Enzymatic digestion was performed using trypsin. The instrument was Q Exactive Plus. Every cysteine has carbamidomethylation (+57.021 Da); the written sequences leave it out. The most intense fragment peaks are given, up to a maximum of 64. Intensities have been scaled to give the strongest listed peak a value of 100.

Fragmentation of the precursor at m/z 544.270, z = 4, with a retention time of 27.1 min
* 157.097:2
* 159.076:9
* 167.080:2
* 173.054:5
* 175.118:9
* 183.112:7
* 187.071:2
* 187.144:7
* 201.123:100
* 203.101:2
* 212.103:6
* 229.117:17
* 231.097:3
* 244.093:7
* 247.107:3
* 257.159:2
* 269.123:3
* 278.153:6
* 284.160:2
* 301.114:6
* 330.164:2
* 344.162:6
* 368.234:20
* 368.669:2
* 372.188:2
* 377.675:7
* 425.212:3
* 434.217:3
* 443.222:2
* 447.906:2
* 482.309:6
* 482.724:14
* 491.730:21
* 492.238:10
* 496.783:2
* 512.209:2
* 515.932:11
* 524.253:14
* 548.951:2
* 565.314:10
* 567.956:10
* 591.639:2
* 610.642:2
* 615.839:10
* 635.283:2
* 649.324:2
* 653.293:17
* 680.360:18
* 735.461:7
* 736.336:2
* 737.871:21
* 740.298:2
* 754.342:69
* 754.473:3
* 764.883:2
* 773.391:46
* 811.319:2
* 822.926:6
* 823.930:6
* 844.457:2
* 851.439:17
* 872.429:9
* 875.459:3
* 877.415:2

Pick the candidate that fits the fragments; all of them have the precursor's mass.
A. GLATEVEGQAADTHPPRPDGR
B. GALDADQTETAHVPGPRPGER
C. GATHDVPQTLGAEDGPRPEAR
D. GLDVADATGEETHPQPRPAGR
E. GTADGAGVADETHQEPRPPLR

Result: E, GTADGAGVADETHQEPRPPLR. b and y ions matched in the spectrum: 3 for A, 1 for B, 1 for C, 1 for D and 18 for E.

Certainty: 99%
Peak annotations: b2 159.076, y1 175.118, b3-18 212.103, int. ADG 244.093, int. DGAG 301.114, y6^2+ 368.234, y4 482.309, y8^2+ 496.783, b7-18 512.209, y13^3+ 515.932, y14^3+ 548.951, y9^2+ 565.314, y15^3+ 567.956, y16^3+ 591.639, y17^3+ 610.642, y10^2+ 615.839, y11^2+ 680.360, y6 735.461, y12^2+ 737.871, y13-17^2+ 764.883, y13^2+ 773.391, y14^2+ 822.926, y15^2+ 851.439